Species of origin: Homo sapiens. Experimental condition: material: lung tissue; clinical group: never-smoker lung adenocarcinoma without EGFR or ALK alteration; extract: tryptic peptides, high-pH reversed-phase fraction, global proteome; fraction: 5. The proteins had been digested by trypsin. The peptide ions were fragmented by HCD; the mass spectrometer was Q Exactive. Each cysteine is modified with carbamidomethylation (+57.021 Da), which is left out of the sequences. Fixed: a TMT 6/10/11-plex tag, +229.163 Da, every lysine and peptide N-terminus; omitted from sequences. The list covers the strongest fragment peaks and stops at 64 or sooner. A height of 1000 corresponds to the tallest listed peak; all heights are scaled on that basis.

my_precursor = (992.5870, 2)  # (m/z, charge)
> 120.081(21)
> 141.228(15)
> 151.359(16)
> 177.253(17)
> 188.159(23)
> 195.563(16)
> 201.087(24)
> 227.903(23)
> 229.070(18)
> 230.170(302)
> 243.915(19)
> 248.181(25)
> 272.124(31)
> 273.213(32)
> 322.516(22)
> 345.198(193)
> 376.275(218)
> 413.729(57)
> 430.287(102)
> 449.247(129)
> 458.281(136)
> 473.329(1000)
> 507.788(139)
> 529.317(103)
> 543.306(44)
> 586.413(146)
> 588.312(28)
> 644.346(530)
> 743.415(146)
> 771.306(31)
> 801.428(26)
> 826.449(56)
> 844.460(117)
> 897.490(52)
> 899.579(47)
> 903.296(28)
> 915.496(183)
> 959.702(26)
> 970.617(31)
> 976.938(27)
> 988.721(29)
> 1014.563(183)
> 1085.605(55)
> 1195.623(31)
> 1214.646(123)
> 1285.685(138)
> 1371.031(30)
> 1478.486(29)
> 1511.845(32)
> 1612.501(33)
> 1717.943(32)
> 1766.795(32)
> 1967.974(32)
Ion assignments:
| m/z | ion |
|---|---|
| 473.329 | y(2) |
| 644.346 | b(4) |
| 230.170 | intact tag |
| 376.275 | y(1) |
| 345.198 | b(1) |
| 915.496 | b(7) |
| 1014.563 | b(8) |
| 743.415 | b(5) |
| 586.413 | y(3) |
| 1285.685 | b(11) |
| 458.281 | b(2) |
| 1214.646 | b(10) |
| 844.460 | b(6) |
| 529.317 | b(3) |
| 430.287 | a(2) |
| 826.449 | b(6)-18 |
| 1085.605 | b(9) |
| 897.490 | b(7)-18 |
| 899.579 | y(6) |
| 1511.845 | b(13) |
| 272.124 | internal AEA |
| 970.617 | y(7) |
| 201.087 | internal AE |
Sequence: DIADVTAVAEAILPK, 0.99
Calculated mass: 1983.1658 Da
Precursor mass error: -3.2 ppm
Protein: E1A-binding protein p400 (EP400, Q96L91)
Location: 1056-1070
Taxon: Homo sapiens
Neutral mass: 1983.159 Da
Order not fixed by the main ion series: none